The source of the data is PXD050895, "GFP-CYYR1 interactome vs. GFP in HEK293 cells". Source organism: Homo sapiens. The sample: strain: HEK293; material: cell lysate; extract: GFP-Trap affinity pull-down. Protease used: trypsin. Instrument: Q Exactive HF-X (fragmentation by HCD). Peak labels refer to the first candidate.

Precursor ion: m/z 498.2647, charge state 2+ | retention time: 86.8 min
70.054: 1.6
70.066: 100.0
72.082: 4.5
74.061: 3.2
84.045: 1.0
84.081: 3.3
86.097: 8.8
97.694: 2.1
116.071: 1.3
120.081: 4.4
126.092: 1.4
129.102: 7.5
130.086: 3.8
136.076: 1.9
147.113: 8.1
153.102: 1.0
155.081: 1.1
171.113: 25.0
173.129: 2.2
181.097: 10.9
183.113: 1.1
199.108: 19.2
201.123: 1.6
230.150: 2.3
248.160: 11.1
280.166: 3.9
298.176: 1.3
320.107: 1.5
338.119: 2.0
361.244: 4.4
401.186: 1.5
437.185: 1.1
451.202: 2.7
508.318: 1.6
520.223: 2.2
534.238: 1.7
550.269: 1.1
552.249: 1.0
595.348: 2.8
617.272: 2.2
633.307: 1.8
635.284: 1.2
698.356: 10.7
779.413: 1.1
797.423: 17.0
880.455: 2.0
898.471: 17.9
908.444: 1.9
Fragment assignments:
* 147.113 = y1
* 248.160 = y2
* 361.244 = y3
* 508.318 = y4
* 595.348 = y5
* 698.356 = y6
* 797.423 = y7
* 898.471 = y8
* 199.108 = b2
* 298.176 = b3
* 401.186 = b4
* 635.284 = b6
* 129.102 = y1-H2O
* 130.086 = y1-NH3
* 230.150 = y2-H2O
* 779.413 = y7-H2O
* 880.455 = y8-H2O
* 181.097 = b2-H2O
* 280.166 = b3-H2O
* 617.272 = b6-H2O
* 171.113 = a2
* 173.129 = internal-TV-CO
* 183.113 = internal-TV-H2O
* 201.123 = internal-TV
* 320.107 = internal-CSF-H2O
* 338.119 = internal-CSF
* 437.185 = internal-VCSF
* 451.202 = internal-CSFL
* 70.066 = immonium P
* 72.082 = immonium V
* 74.061 = immonium T
* 84.081 = immonium K-NH3
* 86.097 = immonium L/I
* 120.081 = immonium F
Sequences that fit:
1. PTVCSFLTK, probability 0.99
Formula: C45H74N10O13S
Theoretical neutral mass: 994.5158 Da
Error: -0.9 ppm
Bond coverage: 8 of 8
Protein match: Zinc finger CCCH-type antiviral protein 1-like (ZC3HAV1L, Q96H79)
Location: 4-12
Measured neutral mass: 994.515 Da